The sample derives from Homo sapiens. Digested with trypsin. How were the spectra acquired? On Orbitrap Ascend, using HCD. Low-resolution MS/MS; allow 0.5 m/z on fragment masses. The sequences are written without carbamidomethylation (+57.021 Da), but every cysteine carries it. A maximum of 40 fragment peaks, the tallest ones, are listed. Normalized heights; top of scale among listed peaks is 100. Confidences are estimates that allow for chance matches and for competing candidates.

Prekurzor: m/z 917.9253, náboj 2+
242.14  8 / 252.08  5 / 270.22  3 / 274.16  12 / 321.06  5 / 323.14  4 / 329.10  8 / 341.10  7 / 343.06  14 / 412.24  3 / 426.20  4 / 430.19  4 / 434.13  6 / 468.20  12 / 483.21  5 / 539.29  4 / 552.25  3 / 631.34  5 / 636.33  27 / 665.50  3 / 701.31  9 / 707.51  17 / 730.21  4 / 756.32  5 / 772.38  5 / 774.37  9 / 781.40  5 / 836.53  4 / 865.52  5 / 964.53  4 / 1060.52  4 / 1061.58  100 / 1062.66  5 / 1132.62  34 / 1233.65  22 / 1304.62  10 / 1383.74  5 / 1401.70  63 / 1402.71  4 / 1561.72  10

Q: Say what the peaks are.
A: y2+ (242.14); y4+ (468.20); y5+ (539.29); y6+ (636.33); y7+ (707.51); y8+ (836.53); y9+ (964.53); y9++ (483.21); y10+ (1061.58); y11+ (1132.62); y12+ (1233.65); y13+ (1304.62); y14+ (1401.70); y14++ (701.31); y15+ (1561.72); y15++ (781.40); b2+ (274.16); b3+ (434.13); b7+ (774.37); y14-H2O+ (1383.74); y15-H2O++ (772.38); b7-H2O+ (756.32); y10+ isotope (1062.66); y14+ isotope (1402.71)

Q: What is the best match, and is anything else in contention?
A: LCCPATAPQEAPAPEGR[+10.0083]
Certainty: 99%

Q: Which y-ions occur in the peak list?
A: y2, y4, y5, y6, y7, y8, y9, y10, y11, y12, y13, y14 and y15.

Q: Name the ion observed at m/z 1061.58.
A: m/z: 1061.58 | Ion: y10+ | Description: the last 10 residues (PQEAPAPEGR), charge 1+

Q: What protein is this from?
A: Zinc finger protein 428 (ZNF428, Q96B54), residues 113 to 129.